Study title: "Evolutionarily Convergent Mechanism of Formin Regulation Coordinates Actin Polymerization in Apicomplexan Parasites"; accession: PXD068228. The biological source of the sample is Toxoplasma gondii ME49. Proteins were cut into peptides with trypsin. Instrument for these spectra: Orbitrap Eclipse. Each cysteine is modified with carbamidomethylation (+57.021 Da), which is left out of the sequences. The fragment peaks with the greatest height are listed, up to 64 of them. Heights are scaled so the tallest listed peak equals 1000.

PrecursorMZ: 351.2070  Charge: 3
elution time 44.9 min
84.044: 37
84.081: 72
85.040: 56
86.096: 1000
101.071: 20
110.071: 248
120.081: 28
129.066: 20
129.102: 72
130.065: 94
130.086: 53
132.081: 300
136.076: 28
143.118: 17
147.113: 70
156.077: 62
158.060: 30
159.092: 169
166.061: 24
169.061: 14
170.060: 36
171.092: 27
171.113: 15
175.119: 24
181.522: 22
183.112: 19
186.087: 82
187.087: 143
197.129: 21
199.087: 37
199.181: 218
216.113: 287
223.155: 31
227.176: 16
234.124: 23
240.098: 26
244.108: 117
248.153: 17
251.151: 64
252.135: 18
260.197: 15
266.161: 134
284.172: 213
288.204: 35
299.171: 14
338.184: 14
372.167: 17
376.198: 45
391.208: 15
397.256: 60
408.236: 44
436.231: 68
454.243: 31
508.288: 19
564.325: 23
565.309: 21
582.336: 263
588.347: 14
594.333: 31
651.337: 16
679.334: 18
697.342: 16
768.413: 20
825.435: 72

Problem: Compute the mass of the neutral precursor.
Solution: In daltons, 1050.599, from (m/z − 1.00728) × 3.

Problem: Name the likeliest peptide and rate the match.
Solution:
1. LIGWGQIHK | firm, 99%

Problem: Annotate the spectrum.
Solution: 84.044 (Q-NH3 immonium), 84.081 (K-NH3 immonium), 86.096 (L/I immonium), 101.071 (Q immonium), 110.071 (H immonium), 129.102 (y(1)-H2O), 130.086 (y(1)-NH3), 143.118 (internal IG-CO), 147.113 (y(1)), 159.092 (W immonium), 171.113 (internal IG), 186.087 (internal GQ), 199.181 (a(2)), 216.113 (internal GW-CO), 223.155 (internal IH-CO), 227.176 (b(2)), 244.108 (internal GW), 251.151 (internal IH), 266.161 (y(2)-H2O), 284.172 (y(2)), 299.171 (internal GQI), 372.167 (internal WGQ), 376.198 (y(6)-NH3++), 397.256 (y(3)), 436.231 (internal GQIH), 508.288 (y(4)-NH3), 565.309 (y(5)-NH3), 582.336 (y(5)), 768.413 (y(6)), 825.435 (y(7))

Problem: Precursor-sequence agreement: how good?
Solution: Calculated m/z 351.2064 implies an error of +1.6 ppm.

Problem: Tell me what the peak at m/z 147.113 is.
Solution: The ion y(1) gives the peak at m/z 147.113; it corresponds to the last residue (K), charge 1+.